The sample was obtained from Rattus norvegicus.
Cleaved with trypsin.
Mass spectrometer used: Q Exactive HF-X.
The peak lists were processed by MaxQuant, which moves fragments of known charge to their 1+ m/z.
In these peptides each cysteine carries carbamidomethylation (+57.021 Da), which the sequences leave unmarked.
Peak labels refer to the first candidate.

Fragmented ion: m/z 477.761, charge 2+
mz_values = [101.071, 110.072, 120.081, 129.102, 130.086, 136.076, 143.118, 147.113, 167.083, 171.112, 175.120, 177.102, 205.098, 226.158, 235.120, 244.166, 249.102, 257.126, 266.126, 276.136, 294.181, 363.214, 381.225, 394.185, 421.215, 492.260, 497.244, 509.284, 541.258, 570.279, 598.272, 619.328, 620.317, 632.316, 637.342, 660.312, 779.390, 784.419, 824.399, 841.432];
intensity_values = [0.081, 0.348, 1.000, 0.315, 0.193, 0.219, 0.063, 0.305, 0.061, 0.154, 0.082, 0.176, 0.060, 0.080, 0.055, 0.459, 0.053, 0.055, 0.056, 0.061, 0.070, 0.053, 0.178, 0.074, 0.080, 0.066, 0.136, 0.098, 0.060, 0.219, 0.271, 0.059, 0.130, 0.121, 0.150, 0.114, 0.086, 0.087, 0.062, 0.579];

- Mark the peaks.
  147.113	y_1 +K
244.166	y_2 +P
381.225	y_3 +H
509.284	y_4 +Q
637.342	y_5 +Q
841.432	y_7 +GF
421.215	y_7(2+)
171.112	b_2 +IG
129.102	y_1-H2O
130.086	y_1-NH3
363.214	y_3-H2O
492.260	y_4-NH3
620.317	y_5-NH3
824.399	y_7-NH3
143.118	a_2
177.102	internal-GF-CO
205.098	internal-GF
235.120	internal-HP
257.126	internal-QQ
266.126	internal-QH
276.136	internal-FQ
394.185	internal-QQH
101.071	imm Q
110.072	imm H
120.081	imm F

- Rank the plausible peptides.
  IGFQQHPK (confidence 0.99)

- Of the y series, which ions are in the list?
  y1, y2, y3, y4, y5 and y7.

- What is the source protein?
  TP53-binding protein 1 (Tp53bp1, F1M842), residues 1957 to 1964.

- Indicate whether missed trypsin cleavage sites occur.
  Count: 0.